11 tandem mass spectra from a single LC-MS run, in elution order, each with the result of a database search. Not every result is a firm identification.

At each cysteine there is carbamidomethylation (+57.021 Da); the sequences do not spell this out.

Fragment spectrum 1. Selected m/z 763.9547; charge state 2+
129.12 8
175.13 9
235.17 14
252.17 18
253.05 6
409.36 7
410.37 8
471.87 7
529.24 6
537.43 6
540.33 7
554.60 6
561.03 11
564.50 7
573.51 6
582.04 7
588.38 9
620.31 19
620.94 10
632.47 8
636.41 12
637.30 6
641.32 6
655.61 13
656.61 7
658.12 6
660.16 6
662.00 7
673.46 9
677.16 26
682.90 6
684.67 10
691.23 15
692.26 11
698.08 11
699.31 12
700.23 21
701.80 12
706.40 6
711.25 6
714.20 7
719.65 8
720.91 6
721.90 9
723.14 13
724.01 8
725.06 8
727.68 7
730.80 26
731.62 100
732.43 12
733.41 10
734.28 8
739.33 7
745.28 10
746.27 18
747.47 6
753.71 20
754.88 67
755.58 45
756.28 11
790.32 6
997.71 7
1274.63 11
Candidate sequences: none found

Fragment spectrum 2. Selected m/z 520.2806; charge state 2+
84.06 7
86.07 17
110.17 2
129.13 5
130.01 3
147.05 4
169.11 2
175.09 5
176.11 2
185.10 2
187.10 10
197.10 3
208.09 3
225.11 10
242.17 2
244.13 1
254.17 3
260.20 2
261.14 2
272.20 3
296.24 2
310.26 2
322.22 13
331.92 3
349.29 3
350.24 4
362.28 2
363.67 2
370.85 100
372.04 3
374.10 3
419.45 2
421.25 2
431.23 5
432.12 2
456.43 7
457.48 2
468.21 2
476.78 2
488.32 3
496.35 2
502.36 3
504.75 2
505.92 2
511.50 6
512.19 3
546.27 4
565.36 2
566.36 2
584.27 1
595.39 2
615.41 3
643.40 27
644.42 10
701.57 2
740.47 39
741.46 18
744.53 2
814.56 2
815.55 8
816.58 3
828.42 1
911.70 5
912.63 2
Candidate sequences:
#1 SHAEAVANLK - highly likely
Modifications: none
Organism: Toxoplasma gondii
Annotation:
86.07	imm. L/I
110.17	imm. H
129.13	y1-H2O
147.05	y1
197.10	a2
225.11	b2
296.24	b3
374.10	y3
476.78	y9++
615.41	y6
815.55	y8
816.58	y8 13C

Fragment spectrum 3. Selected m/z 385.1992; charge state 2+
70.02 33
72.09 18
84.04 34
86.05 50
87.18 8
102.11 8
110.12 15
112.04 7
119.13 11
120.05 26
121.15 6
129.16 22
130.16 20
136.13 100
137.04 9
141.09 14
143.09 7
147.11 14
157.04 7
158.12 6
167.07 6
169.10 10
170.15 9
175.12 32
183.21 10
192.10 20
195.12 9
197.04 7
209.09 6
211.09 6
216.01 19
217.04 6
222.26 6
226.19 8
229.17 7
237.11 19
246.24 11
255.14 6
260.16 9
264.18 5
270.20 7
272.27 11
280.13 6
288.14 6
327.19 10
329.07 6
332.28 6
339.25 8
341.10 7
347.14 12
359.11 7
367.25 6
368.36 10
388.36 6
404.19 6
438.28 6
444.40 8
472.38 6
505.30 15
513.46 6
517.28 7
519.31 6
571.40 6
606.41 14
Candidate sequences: no peptide assigned

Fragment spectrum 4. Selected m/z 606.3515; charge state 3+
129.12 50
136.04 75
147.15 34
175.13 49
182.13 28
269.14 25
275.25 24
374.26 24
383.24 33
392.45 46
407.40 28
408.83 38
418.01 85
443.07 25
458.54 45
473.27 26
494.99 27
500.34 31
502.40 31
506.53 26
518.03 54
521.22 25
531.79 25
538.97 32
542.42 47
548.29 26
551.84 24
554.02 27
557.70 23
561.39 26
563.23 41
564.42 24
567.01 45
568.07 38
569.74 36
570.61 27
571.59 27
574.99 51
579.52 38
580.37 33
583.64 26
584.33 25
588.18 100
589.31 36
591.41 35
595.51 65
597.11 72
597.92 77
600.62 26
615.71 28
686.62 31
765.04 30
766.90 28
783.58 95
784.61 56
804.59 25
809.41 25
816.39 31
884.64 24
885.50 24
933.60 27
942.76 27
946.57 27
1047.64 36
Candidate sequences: no reliable match

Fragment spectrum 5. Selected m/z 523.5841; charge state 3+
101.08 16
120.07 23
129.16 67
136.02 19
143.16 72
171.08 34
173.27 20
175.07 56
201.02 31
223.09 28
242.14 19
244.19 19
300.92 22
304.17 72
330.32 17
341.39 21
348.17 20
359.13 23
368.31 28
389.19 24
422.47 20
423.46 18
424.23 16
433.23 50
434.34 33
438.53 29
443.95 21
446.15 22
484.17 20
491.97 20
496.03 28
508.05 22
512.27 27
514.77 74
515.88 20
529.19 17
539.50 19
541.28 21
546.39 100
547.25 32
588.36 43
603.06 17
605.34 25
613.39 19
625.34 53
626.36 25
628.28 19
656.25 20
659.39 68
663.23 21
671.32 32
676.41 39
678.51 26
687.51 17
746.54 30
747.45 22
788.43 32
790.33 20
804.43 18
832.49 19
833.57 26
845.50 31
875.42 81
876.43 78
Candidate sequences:
#1 NETFSTVGKPDAM(+15.99)R - about even
Annotation:
120.07	imm. F
175.07	y1
244.19	b2
304.17	y2-H2O
496.03	y9++
508.05	y4
539.50	y10++
605.34	y5
663.23	y12++ or b6-NH3
790.33	y7

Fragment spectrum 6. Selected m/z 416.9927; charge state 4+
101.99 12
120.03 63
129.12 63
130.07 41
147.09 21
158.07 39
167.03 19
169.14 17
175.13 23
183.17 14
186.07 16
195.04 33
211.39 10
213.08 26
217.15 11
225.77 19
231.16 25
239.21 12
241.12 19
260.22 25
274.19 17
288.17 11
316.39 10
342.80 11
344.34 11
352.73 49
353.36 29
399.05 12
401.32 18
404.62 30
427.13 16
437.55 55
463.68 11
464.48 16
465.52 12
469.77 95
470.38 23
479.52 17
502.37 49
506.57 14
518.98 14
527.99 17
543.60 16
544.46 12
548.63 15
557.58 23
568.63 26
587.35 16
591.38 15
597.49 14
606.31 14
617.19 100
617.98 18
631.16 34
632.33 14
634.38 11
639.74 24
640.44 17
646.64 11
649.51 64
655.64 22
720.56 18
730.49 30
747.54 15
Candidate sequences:
#1 EEPVRPPILRPSFK - highly likely
Modifications: none
Organism: Toxoplasma gondii
Annotation:
101.99	a1
120.03	imm. F
129.12	y1-H2O
147.09	y1
241.12	b2-H2O
404.62	y10+++
437.55	y11+++
469.77	y12+++
479.52	y8++
527.99	y9++
634.38	y5
655.64	y11++
747.54	y6

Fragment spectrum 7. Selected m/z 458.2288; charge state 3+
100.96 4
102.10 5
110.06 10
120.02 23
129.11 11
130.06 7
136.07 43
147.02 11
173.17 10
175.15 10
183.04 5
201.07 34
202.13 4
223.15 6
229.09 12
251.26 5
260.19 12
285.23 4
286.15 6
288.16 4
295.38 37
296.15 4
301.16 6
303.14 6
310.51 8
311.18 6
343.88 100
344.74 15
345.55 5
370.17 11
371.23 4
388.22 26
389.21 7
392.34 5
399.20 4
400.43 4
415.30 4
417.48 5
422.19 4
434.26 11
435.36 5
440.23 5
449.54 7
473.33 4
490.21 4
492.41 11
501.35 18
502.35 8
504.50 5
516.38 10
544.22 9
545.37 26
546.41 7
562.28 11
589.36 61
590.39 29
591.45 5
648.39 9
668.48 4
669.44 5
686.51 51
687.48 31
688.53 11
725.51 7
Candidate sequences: none found

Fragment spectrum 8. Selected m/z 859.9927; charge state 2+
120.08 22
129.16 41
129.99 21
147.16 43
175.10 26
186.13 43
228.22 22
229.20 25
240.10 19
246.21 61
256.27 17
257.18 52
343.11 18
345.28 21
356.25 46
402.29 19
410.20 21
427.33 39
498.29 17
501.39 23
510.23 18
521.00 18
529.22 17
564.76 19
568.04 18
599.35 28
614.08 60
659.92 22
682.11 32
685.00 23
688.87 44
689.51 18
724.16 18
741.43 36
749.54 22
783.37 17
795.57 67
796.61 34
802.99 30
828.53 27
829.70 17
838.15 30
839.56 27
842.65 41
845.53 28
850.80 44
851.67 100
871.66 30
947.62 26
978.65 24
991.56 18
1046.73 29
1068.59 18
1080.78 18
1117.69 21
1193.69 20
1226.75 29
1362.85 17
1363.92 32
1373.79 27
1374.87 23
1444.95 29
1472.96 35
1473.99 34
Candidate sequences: no confident match

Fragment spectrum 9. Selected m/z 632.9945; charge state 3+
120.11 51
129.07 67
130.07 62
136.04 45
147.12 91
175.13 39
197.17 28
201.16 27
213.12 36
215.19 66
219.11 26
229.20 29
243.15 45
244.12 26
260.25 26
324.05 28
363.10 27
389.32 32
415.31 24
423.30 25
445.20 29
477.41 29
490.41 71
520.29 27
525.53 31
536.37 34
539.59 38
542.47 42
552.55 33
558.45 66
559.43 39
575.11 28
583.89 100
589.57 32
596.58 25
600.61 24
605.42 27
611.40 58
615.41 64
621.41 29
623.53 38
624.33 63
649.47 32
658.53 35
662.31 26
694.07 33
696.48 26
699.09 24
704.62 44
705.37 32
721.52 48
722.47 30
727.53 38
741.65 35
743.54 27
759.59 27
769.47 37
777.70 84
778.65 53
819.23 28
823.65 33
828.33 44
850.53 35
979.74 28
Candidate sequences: unknown

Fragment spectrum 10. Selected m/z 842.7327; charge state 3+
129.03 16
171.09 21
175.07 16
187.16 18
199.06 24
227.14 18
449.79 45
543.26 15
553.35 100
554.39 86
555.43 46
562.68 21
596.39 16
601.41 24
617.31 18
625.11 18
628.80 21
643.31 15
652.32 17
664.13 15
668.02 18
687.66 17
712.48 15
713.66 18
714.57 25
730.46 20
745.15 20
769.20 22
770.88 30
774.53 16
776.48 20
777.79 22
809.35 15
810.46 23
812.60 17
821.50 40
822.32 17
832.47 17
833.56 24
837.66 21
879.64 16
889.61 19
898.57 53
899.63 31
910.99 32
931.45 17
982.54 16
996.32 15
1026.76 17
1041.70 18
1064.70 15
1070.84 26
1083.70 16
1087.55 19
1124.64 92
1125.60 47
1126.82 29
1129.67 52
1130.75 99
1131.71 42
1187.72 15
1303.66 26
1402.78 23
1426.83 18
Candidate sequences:
#1 SEGDEKGEVAGEDVPEPEALAELR - highly likely
Modifications: none
Organism: Toxoplasma gondii
Annotation:
175.07	y1
199.06	b2-H2O
449.79	y8++
601.41	y5
643.31	b13-H2O++
652.32	b13++
713.66	y20+++
770.88	y22+++
832.47	b8
898.57	y8
899.63	y8 13C
931.45	b9
1124.64	y10
1125.60	y10 13C
1303.66	b13
1402.78	b14

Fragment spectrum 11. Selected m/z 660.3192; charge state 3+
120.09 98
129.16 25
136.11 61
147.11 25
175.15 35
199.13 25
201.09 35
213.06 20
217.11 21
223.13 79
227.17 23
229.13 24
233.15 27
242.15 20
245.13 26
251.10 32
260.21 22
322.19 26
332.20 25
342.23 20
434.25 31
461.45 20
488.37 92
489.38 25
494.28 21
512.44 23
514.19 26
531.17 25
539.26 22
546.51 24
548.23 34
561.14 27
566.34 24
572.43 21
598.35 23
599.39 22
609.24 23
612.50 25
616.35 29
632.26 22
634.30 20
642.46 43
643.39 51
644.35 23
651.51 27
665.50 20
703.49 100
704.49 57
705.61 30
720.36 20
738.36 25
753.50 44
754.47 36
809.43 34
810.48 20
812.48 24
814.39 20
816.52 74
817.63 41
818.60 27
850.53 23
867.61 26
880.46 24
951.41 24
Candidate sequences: not identified

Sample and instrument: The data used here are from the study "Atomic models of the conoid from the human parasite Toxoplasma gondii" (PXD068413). Sample source (organism): Toxoplasma gondii. Enzymatic digestion was performed using trypsin. MS/MS acquired on Orbitrap Eclipse. Fragment masses are of low resolution, good to about 0.5 m/z.